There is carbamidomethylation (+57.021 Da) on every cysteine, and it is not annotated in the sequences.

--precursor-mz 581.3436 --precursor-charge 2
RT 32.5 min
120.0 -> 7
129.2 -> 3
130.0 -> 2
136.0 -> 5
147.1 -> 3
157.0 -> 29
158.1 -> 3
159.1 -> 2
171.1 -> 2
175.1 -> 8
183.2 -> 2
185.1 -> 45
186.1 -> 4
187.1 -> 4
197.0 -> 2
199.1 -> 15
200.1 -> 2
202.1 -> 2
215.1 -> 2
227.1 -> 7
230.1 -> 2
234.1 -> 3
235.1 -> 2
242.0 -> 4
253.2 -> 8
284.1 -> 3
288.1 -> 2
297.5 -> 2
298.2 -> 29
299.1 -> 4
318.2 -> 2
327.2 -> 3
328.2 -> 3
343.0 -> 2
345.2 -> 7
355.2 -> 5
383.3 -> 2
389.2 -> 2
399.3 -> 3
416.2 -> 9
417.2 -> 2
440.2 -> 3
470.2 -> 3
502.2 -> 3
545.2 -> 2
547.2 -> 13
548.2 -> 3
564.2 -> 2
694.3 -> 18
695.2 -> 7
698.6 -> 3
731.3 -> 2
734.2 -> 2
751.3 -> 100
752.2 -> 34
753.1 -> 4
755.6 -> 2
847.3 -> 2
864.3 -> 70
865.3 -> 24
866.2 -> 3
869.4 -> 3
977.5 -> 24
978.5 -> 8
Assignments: 175.1 is y1, 288.1 is y2, 345.2 is y3, 416.2 is y4, 547.2 is y5, 694.3 is y6, 751.3 is y7, 864.3 is y8, 977.5 is y9, 185.1 is b2, 298.2 is b3, 327.2 is y3-H2O, 847.3 is y8-NH3, 383.3 is a4, 157.0 is a2 or y1-H2O, 120.0 is imm. F, 417.2 is y4 13C, 548.2 is y5 13C, 695.2 is y6 13C, 752.2 is y7 13C, 865.3 is y8 13C, 978.5 is y9 13C
Interpretation: ALILGFMAGLR (0.99)
Modifications: none | Formula: C54H92N14O12S | Theoretical neutral mass: 1160.6740 Da | Explained intensity: 77% | Cleavages seen: 9 of 10 | Source protein: Negative elongation factor A (Nelf-A, Q86NP2) | Residues: 1179-1189 | Species: Drosophila melanogaster

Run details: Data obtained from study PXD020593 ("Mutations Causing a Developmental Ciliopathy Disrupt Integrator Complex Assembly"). The study covers Drosophila melanogaster and Homo sapiens. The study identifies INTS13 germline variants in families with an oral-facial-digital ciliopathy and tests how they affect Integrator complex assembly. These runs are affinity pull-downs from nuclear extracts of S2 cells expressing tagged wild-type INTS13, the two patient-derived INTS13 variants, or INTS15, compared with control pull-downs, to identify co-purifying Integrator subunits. The sample: strain: S2. The enzyme used for digestion was trypsin. Data acquired on Orbitrap Fusion. Expect fragment mass errors of up to 0.5 m/z.